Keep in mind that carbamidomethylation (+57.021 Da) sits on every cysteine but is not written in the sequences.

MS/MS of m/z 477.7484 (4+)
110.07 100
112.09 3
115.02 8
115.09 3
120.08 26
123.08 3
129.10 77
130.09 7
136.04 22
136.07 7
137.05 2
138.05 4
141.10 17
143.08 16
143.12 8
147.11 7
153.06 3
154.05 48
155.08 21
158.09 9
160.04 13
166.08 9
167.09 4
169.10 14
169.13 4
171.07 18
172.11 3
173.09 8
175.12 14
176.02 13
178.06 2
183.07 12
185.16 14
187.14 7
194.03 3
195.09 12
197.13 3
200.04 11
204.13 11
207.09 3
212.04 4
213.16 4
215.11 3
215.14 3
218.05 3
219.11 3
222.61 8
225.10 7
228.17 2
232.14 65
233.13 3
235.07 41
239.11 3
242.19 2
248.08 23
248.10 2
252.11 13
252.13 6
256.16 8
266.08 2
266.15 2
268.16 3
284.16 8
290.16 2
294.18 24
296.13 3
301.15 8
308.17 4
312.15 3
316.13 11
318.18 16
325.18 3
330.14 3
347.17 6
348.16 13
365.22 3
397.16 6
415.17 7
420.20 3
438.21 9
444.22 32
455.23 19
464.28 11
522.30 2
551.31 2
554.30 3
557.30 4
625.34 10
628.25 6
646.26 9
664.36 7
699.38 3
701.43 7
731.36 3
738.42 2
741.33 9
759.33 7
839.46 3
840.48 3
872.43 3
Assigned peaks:
mz,ion
147.11,y1 +K
204.13,y2 +G
318.18,y3 +N
455.23,y4 +H
554.30,y5 +V
625.34,y6 +A
738.42,y7 +I
839.46,y8 +T
235.07,b2 +SM[Oxidation]
348.16,b3 +I
129.10,y1-H2O
130.09,y1-NH3
301.15,y3-NH3
438.21,y4-NH3
171.07,b2-CH4SO
284.16,b3-CH4SO
551.31,b6-CH4SO
872.43,b17-H2O 2+
268.16,internal VPA
296.13,internal GHT
308.17,internal LGH
316.13,internal PAM[Oxidation]
110.07,immonium H
Putative IDs:
#1 SM[Oxidation]IVPAM[Oxidation]LGHTIAVHNGK (near certain, 99%)
PTMs: oxidation on M2 and oxidation on M7 | Chemical formula: C82H138N24O24S2 | Calculated mass: 1906.9757 Da | Error: -5.9 ppm | Backbone bonds with an ion: 10 of 17 | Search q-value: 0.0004 | Protein: Small ribosomal subunit protein uS19 (rpsS, Q9L0D6) | Residues: 38-55 | Organism: Streptomyces coelicolor

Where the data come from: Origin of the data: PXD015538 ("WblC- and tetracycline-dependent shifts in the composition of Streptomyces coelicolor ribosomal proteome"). The analysed material came from Streptomyces coelicolor A3(2). Conditions of this sample: strain: A3(2); material: 70S ribosome fraction; genotype: wblC deletion mutant; treatment: tetracycline; dose: 0.25 µg/ml; time: 2 h. Enzyme: trypsin. MS instrument: Q Exactive | fragmentation: HCD.